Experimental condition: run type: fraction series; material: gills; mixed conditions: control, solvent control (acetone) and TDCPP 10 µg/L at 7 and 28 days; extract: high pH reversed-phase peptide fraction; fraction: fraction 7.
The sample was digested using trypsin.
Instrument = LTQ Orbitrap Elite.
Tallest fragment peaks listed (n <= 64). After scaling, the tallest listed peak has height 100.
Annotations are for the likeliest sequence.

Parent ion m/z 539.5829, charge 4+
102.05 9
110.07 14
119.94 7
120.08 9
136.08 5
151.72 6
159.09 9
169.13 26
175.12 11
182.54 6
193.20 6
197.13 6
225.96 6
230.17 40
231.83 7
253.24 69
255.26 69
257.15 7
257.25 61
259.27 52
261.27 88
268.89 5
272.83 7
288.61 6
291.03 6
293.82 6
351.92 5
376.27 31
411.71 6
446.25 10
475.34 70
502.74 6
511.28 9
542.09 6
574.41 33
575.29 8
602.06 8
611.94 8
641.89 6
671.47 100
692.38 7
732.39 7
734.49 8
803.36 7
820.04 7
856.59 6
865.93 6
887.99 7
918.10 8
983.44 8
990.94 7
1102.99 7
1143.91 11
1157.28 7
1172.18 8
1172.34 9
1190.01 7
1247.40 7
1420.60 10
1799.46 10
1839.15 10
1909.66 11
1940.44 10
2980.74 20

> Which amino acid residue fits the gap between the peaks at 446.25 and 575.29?
The difference is 129.04, which corresponds to glutamate (E), residue mass 129.04.

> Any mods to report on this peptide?
Yep: a TMT 6/10/11-plex tag on the N-terminus, a TMT 6/10/11-plex tag on K5 and a TMT 6/10/11-plex tag on K13.

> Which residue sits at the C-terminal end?
Lysine, symbol K.

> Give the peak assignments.
y1 (376.27), y2 (475.34), y3 (574.41), y4 (671.47), b2 (446.25), b3 (575.29), imm(E) (102.05), imm(W) (159.09), tag ion (230.17)

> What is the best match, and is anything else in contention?
1. (tmt)-TDEGK(tmt)PWVLPVVK(tmt) (prob. 0.99)

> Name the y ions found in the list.
y1, y2, y3 and y4.

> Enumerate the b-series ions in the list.
b2 and b3.

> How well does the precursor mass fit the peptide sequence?
The deviation from the calculated m/z of 539.5828 is +0.2 ppm.

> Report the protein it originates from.
aspartate transaminase (MGAL_10B042773, A0A8B6GLQ5), residues 41 to 53.